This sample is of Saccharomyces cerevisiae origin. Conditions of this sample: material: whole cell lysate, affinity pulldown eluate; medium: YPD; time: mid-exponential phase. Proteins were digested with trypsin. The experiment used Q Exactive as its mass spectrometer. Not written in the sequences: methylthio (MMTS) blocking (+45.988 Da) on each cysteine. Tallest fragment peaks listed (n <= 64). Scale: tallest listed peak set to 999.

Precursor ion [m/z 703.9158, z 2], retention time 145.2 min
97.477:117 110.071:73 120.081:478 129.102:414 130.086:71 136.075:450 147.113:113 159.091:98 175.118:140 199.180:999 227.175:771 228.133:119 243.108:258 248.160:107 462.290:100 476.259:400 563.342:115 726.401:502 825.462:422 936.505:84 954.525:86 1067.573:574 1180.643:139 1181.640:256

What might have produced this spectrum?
{"LLINQVYTTLTK": "near certain"}

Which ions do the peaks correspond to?
ion	m/z
y_1-H2O	129.102
y_1-NH3	130.086
imm Y	136.075
y_1	147.113
a_2	199.180
b_2	227.175
internal-IN	228.133
internal-NQ	243.108
y_2	248.160
y_4	462.290
y_5	563.342
y_6	726.401
y_7	825.462
y_8-NH3	936.505
y_9	1067.573
y_10	1180.643

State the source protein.
ATP-dependent RNA helicase DBP6 (DBP6, P53734), residues 270 to 281.